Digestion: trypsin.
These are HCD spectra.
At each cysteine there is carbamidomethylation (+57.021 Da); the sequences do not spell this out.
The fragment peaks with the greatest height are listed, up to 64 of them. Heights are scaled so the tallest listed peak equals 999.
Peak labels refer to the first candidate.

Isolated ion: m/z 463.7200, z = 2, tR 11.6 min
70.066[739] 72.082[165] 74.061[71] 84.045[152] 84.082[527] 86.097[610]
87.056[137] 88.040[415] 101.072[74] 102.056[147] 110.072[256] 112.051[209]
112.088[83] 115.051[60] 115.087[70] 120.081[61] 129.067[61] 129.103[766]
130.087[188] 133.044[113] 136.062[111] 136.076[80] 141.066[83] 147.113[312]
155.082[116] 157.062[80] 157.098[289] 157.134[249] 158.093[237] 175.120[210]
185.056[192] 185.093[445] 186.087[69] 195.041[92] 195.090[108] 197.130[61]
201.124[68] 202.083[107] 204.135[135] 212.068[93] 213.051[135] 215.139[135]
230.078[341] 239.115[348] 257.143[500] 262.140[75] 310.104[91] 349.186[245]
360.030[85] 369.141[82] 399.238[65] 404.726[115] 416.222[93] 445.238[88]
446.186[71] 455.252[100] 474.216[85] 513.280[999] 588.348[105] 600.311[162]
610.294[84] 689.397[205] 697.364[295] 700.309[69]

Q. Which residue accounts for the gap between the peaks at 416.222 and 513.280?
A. Gap of 97.058 observed, consistent with residue mass 97.053 for proline (P).

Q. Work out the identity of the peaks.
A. imm P at 70.066, imm N at 87.056, a1 at 88.040, imm R-NH3 at 112.088, y1-NH3 at 158.093, y1 at 175.120, a2 at 202.083, b2-H2O at 212.068, b2-NH3 at 213.051, b2 at 230.078, y5(2+) at 257.143, b3-NH3 at 310.104, y7(2+) at 349.186, y4 at 416.222, y5 at 513.280, y6 at 600.311, y7 at 697.364

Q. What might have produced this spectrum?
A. DNPSPGPSR
Certainty: 99%

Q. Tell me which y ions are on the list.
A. y1, y4, y5, y6 and y7.

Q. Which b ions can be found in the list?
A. b2.